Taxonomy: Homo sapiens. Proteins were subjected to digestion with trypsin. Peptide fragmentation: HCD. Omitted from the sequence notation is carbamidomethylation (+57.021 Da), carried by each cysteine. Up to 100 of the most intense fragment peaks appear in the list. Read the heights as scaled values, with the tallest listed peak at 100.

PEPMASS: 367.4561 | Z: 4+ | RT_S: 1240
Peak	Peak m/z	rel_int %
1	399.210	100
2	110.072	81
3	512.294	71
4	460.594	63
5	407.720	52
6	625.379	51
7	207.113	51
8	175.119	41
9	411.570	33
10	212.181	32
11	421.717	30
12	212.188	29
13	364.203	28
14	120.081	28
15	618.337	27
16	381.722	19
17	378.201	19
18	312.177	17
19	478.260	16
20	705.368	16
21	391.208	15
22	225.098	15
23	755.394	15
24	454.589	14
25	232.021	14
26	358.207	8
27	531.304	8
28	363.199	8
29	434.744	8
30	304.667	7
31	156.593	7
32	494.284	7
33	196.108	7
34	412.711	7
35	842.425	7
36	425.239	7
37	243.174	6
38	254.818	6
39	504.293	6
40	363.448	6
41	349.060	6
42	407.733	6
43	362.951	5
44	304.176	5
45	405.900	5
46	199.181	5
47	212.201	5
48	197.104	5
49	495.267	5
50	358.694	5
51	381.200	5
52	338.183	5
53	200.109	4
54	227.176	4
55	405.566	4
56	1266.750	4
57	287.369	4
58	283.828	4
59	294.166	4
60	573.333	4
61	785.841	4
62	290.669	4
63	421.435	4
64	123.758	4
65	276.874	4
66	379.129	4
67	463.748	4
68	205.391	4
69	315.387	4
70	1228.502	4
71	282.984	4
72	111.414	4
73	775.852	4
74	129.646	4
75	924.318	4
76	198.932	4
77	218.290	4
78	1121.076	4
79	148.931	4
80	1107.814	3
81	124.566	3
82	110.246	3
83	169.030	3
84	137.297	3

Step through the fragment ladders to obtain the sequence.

Charge 4+ and m/z 367.4561 put the neutral mass of the precursor at 1465.795 Da.

From the C-terminus, the y series, with water plus one proton (19.018) as its origin:
y1 175.119: +156.101 = R
y2 312.177: +137.058 = H
y3 399.210: +87.033 = S
y4 512.294: +113.084 = L/I
y5 625.379: +113.085 = L/I
MH+ exceeds the last y ion by 841.42, corresponding to a gap (residues unknown)

From the N-terminus, the b series, with one proton (1.007) as its origin:
b? 391.208: +390.201 = a gap (residues unknown)
b? 504.293: +113.085 = L/I
b? 618.337: +114.044 = N
b? 705.368: +87.031 = S
b? 842.425: +137.057 = H

Combined: {390.201}LNSHLLSHR. These steps give only the mass of each gap. Read L as L or I.

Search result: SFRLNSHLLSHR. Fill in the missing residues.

390.201 Da is SFR, whose residues add up to 390.202.
Total: 1465.790 Da calculated, 1465.795 Da from the precursor.

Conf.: near certain, 99%
Ion assignments:
110.072 → Imm-H
120.081 → Imm-F
156.593 → y2 2+
175.119 → y1
196.108 → b3 2+
197.104 → internal SH-CO
199.181 → internal LL-CO
200.109 → y3 2+
207.113 → a2
225.098 → internal SH
227.176 → internal LL
254.818 → y6 3+
283.828 → y7 3+
294.166 → y2-H2O
304.176 → internal FR
312.177 → y2
338.183 → internal SHL
362.951 → prec-H2O 4+
363.199 → prec-NH3 4+
363.448 → prec-NH3 4+ iso1
381.200 → y3-H2O
381.722 → y6 2+
391.208 → b3
399.210 → y3
411.570 → y10 3+
412.711 → b7-H2O 2+
421.717 → b7 2+
425.239 → y7 2+
460.594 → y11 3+
478.260 → b8 2+
494.284 → y4-H2O
495.267 → y4-NH3
504.293 → b4
512.294 → y4
531.304 → internal FRLN
618.337 → b5
625.379 → y5
705.368 → b6
842.425 → b7